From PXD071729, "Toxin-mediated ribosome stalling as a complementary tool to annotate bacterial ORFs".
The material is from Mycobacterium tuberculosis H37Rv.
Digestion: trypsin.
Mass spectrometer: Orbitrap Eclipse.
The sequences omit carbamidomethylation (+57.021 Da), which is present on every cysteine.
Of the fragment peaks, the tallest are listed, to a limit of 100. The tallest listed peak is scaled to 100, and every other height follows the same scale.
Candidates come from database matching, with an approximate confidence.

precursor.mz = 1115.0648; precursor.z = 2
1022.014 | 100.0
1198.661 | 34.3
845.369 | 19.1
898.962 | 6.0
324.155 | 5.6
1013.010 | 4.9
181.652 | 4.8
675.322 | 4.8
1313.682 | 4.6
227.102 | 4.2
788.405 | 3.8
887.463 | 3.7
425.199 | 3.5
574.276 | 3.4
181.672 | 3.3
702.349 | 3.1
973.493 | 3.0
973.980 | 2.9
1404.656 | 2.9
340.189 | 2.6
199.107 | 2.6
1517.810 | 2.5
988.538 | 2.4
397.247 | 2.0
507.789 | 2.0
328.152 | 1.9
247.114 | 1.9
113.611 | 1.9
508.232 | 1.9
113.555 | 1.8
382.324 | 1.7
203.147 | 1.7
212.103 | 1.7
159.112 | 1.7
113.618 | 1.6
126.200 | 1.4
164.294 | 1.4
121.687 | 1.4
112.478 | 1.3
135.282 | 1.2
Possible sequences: {"SVPPETTGFDPLTVLTGGGRPM": 0.90}
Mods: none
Molecular formula: C98H157N25O32S
Theoretical neutral mass: 2228.1147 Da
Explained intensity: 71%
Cleavages seen: 10 of 21
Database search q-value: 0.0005
Measured neutral mass: 2228.115 Da
Termini: one end was not made by the enzyme
Peak assignments:
247.114 y2+
574.276 y6+
675.322 y7+
788.405 y8+
887.463 y9+
988.538 y10+
1198.661 y12+
1313.682 y13+
973.493 y19++
1022.014 y20++
1013.010 y20-H2O++
159.112 a2+
199.107 int(PE-CO)
227.102 int(PE)
324.155 int(PPE)
328.152 int(PET)